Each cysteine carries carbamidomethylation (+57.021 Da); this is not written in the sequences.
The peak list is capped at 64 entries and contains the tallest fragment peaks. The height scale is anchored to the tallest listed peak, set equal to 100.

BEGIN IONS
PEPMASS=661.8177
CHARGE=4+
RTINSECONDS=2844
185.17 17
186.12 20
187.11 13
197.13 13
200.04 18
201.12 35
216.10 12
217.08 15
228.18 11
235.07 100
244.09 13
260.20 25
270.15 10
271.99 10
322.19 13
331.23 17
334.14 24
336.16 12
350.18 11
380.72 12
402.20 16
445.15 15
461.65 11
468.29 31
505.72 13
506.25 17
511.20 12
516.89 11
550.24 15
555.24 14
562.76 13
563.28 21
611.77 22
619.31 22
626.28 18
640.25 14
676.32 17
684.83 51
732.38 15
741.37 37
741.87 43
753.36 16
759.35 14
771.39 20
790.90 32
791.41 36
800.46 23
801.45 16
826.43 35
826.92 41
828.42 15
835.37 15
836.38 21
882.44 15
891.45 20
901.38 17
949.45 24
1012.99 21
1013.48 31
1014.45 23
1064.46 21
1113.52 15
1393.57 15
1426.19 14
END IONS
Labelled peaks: {"y2": 260.20, "y3": 331.23, "y4": 468.29, "y10++": 563.28, "y12++": 684.83, "y13++": 741.37, "y14++": 790.90, "y15++": 826.43, "y18++": 1012.99, "b2": 235.07, "b3": 334.14, "b10": 1064.46, "y11-NH3++": 619.31, "y12-NH3++": 676.32, "y13-H2O++": 732.38, "y16-NH3++": 882.44, "b3-CH4SO": 270.15, "int HAL": 322.19, "int TGKD": 402.20, "int DEEA": 445.15, "y13++ iso1": 741.87, "y14++ iso1": 791.41, "y15++ iso1": 826.92}
Call: SM(ox)VTGKDEEAVLNEAERGEDHALK 90%
Error: -1.1 ppm
Share of listed intensity explained: 50%
Cleavages seen: 11 of 23
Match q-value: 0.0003
Order taken from the database: S1-M2, T4-K6, D7-E9, N13-E14, A15-D20, L23-K24

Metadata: Peptides were generated by digestion with trypsin. Instrument = Q Exactive; fragmentation = HCD.